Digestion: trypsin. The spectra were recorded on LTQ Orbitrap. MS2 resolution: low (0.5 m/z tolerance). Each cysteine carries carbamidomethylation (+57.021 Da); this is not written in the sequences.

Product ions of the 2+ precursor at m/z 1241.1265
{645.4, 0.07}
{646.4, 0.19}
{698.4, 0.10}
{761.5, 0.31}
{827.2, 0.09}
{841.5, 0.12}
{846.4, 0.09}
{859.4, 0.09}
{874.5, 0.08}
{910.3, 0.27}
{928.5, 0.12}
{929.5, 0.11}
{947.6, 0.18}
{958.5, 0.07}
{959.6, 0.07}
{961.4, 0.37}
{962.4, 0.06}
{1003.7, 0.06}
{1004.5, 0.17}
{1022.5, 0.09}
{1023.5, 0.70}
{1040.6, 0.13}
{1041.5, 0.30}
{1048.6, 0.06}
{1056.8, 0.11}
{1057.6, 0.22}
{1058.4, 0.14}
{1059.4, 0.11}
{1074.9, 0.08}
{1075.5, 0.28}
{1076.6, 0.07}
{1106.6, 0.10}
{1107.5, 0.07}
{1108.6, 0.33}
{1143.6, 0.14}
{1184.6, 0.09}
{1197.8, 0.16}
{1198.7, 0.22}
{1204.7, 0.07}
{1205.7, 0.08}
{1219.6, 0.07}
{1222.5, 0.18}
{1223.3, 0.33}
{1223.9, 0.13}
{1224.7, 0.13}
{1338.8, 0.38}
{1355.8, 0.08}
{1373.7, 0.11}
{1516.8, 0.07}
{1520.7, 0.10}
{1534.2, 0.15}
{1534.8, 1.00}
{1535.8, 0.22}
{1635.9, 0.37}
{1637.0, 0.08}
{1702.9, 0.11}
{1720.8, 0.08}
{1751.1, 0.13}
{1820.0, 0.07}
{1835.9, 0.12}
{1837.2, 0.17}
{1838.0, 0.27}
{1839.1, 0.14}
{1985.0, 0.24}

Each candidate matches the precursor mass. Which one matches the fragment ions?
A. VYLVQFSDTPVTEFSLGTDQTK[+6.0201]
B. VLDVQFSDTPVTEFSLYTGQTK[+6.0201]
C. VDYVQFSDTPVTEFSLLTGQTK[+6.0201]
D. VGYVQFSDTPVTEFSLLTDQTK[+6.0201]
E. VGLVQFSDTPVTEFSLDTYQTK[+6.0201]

(E)
b and y ions matched in the spectrum: 2 for A, 1 for B, 0 for C, 2 for D and 20 for E.

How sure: almost certain, 99%
Labelled peaks:
y5+	646.4
y6+	761.5
y7+	874.5
y8+	961.4
y9+	1108.6
y11+	1338.8
y13+	1534.8
y14+	1635.9
y16+	1838.0
y17+	1985.0
y19++	1106.6
b8+	846.4
b9+	947.6
b11+	1143.6
b13+	1373.7
b17+	1835.9
y10-H2O+	1219.6
y13-H2O+	1516.8
y16-H2O+	1820.0
b13-H2O+	1355.8
b16-H2O+	1702.9
y8+ isotope	962.4
y13+ isotope	1535.8
y14+ isotope	1637.0
y16+ isotope	1839.1